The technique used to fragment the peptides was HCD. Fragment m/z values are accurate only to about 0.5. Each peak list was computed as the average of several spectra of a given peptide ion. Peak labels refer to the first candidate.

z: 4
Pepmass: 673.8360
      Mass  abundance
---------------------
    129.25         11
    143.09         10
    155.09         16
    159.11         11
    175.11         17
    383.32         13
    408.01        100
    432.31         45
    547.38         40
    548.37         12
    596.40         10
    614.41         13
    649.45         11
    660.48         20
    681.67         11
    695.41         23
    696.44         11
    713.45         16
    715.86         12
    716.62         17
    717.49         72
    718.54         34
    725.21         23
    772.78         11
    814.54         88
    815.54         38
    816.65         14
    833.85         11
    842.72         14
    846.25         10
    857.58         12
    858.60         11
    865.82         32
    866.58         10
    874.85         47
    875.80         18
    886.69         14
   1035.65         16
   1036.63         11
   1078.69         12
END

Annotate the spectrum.
| m/z | ion |
|---|---|
| 159.11 | imm W |
| 175.11 | y(1) |
| 408.01 | y(7)++ |
| 432.31 | y(3) |
| 547.38 | y(4) |
| 548.37 | y(4) isotope |
| 596.40 | b(5)-H2O |
| 614.41 | b(5) |
| 660.48 | y(5) |
| 681.67 | b(12)++ |
| 695.41 | b(6)-H2O |
| 696.44 | b(6)-H2O isotope |
| 713.45 | b(6) |
| 717.49 | y(6) |
| 718.54 | y(6) isotope |
| 725.21 | b(13)++ |
| 814.54 | y(7) |
| 815.54 | y(7) isotope |
| 846.25 | b(15)++ |
| 865.82 | b(16)-H2O++ |
| 874.85 | b(16)++ |

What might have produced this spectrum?
EVM(ox)HTVPTSILHSLEGMPGLDWAR, high, 99%

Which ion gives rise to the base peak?
m/z 408.01: y(7)++, the last 7 residues (PGLDWAR), charge 2+.

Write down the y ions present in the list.
y1, y3, y4, y5, y6 and y7.